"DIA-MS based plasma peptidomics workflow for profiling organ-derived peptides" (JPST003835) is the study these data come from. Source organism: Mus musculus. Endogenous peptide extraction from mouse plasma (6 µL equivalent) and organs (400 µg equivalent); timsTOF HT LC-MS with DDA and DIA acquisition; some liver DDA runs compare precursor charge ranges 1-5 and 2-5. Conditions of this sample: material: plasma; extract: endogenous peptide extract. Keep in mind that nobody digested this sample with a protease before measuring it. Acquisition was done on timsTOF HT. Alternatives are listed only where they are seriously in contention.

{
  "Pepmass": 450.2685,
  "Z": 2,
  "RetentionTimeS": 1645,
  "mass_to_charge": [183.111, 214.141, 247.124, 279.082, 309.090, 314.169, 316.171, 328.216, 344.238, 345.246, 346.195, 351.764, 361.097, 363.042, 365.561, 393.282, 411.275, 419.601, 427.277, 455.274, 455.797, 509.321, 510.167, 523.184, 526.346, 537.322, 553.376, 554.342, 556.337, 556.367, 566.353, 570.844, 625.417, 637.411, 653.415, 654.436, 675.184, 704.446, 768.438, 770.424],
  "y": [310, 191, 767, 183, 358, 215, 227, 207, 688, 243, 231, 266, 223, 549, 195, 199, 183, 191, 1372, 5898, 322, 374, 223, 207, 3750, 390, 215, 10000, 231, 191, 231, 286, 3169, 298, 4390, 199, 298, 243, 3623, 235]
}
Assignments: y(2) 247.124, y(3) 346.195, a(4) 427.277, b(4) 455.274, a(5) 526.346, b(5)-NH3 537.322, b(5) 554.342, a(6) 625.417, b(6) 653.415, b(7) 768.438
Rank 1: RGIQVVDL
Posterior probability: 98%
Molecular formula: C39H70N12O12
Cleavages seen: 4 of 7
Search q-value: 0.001
Protein match: Probable E3 ubiquitin-protein ligase DTX2 (Dtx2, Q8R3P2)
Observed mass: 898.522 Da